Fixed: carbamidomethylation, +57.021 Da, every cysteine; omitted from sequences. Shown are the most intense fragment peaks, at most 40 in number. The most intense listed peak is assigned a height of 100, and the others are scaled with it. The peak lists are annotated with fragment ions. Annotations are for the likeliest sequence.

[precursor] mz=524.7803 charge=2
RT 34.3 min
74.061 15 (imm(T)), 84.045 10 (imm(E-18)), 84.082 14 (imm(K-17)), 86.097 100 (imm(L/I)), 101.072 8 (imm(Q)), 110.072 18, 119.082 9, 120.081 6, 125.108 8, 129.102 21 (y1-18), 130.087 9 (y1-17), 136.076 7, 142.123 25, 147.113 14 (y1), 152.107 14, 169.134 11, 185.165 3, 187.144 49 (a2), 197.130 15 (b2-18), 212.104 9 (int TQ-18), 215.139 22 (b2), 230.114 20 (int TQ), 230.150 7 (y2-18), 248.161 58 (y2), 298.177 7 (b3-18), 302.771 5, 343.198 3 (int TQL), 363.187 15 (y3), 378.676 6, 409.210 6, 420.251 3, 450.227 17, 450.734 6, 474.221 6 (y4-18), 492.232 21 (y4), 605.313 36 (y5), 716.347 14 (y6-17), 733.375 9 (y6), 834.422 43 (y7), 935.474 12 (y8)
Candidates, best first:
- LTTQLEDTK (prob. 99%)
Chemical formula: C44H77N11O18
Theoretical neutral mass: 1047.5448 Da
Precursor neutral mass: 1047.546 Da
Stretches of unproven order: none

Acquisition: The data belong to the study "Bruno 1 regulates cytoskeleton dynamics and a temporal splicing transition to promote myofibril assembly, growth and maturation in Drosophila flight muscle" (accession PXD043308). Sampled organism(s): Drosophila melanogaster. Recorded for this sample: material: flight muscle. Proteins were subjected to digestion with trypsin. MS2 spectra: HCD, acquired on Q Exactive HF.